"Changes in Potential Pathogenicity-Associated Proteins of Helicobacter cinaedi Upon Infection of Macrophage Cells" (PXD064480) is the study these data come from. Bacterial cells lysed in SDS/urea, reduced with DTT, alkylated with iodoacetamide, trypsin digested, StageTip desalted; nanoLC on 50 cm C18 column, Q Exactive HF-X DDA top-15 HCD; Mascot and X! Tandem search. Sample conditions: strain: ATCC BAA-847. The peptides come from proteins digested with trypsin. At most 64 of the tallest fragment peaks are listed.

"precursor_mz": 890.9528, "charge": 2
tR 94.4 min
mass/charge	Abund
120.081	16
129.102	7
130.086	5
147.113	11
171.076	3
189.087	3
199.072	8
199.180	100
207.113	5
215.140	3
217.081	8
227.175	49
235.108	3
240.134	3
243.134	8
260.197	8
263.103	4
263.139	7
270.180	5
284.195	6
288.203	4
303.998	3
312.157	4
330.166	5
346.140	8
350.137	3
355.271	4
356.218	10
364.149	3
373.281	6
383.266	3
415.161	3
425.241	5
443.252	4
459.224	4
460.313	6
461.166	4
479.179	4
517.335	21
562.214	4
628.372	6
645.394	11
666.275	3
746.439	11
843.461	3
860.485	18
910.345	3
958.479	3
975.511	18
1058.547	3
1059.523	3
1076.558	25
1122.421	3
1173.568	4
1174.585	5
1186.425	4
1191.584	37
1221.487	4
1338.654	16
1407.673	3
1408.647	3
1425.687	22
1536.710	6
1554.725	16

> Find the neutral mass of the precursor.
1779.891 Da, found by subtracting 1.00728 from the m/z and multiplying the difference by 2.

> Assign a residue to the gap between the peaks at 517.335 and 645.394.
The gap comes to 128.059. The residue that fits is glutamine (Q), residue mass 128.059.

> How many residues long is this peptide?
16 amino acid residues.

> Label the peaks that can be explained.
y1 +K	147.113
y2 +L	260.197
y3 +L	373.281
y4 +S	460.313
y5 +G	517.335
y6 +Q	645.394
y7 +T	746.439
y8 +N	860.485
y9 +D	975.511
y10 +T	1076.558
y11 +D	1191.584
y12 +F	1338.654
y13 +S	1425.687
y14 +E	1554.725
b2 +LI	227.175
b3 +E	356.218
b4 +S	443.252
y1-H2O	129.102
y1-NH3	130.086
y3-H2O	355.271
y6-NH3	628.372
y8-NH3	843.461
y9-NH3	958.479
y10-H2O	1058.547
y10-NH3	1059.523
y11-H2O	1173.568
y13-H2O	1407.673
y14-H2O	1536.710
b4-H2O	425.241
a2	199.180
internal-ES-CO	189.087
internal-ES-H2O	199.072
internal-SF-CO	207.113
internal-IE-CO	215.140
internal-ES	217.081
internal-SF	235.108
internal-IE	243.134
internal-FD	263.103
internal-IES-H2O	312.157
internal-IES	330.166
internal-ESF-H2O	346.140
internal-SFD	350.137
internal-ESF	364.149
internal-ESFD	479.179
F immonium	120.081

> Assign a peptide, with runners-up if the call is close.
LIESFDTDNTQGSLLK, probability 99%

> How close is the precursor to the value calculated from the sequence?
The m/z should be 890.9518 in theory, so the error is +1.1 ppm.

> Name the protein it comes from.
Type I restriction enzyme endonuclease subunit (hsdR, A0AAI8QI75), residues 503 to 518.

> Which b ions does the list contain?
b2, b3 and b4.